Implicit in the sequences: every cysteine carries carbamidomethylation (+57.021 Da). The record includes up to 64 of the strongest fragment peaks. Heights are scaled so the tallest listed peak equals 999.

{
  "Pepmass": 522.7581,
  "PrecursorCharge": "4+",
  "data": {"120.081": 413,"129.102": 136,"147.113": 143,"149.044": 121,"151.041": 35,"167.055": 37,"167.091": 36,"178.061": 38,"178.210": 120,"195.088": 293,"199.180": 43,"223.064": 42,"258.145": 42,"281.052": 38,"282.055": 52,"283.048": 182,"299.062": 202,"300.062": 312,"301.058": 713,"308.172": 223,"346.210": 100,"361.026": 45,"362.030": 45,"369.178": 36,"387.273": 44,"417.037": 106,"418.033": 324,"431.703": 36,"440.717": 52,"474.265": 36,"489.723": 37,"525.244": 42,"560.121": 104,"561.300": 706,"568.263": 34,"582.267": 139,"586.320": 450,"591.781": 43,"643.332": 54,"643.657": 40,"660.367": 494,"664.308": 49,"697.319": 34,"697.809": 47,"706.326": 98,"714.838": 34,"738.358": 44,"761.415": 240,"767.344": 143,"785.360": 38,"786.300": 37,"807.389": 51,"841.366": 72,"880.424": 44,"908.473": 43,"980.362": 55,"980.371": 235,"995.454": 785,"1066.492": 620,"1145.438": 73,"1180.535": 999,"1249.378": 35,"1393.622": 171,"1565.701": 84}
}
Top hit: KGGQGHSDLDANFTVSQAQK
Match confidence: 99%
Chemical formula: C87H138N28O32
Calculated mass: 2087.0032 Da
Bonds covered: 11 of 19
Fragment matches: 120.081 (immonium F), 129.102 (y1-H2O+), 147.113 (y1+), 167.091 (int. GH-CO), 195.088 (int. GH), 258.145 (y2-NH3+), 346.210 (y3+), 440.717 (b9++), 474.265 (y4+), 561.300 (y5+), 660.367 (y6+), 664.308 (b13++), 761.415 (y7+), 767.344 (b8+), 880.424 (b9+), 995.454 (b10+), 1066.492 (b11+), 1180.535 (b12+)

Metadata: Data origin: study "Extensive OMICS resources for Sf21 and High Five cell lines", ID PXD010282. The study covers Spodoptera frugiperda and Trichoplusia ni. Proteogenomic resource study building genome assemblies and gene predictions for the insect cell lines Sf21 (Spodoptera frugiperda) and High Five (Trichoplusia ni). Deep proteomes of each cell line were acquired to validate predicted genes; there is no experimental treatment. Sample conditions: strain: High Five; material: cells; extract: tryptic peptides, high pH reversed-phase prefractionated; method: MaxQuant Andromeda peak list, HCD FTMS. Protease used: trypsin. Peaks come from MaxQuant's processed lists, in which most multiply charged fragments are given as 1+.